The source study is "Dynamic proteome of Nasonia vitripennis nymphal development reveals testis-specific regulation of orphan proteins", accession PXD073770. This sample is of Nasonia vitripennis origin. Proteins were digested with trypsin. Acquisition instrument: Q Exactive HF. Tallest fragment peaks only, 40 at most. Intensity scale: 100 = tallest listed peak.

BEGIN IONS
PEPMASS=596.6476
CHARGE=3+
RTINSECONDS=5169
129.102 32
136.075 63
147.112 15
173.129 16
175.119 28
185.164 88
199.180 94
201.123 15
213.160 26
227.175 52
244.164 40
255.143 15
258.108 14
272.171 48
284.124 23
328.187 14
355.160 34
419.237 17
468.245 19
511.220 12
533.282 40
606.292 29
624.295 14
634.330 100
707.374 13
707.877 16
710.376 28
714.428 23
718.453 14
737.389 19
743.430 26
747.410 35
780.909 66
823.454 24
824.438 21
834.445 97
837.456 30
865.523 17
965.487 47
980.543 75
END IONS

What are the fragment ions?
internal SL-CO: 173.13
y1+: 175.12
a2+: 199.18
internal SL: 201.12
b2+: 227.18
y2-NH3+: 255.14
internal GEA: 258.11
y2+: 272.17
internal EPG: 284.12
internal PGEA: 355.16
y3+: 419.24
internal PGEAL: 468.25
y4+: 533.28
y5+: 634.33
b7+: 710.38
y6+: 747.41
b8+: 823.45
y7+: 834.45
y8+: 965.49

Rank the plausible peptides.
LLEPGEALMSLTNFPR
Conf.: 0.99

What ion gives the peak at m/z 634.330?
Identity of m/z 634.330: y5+ - the last 5 residues (TNFPR), charge 1+.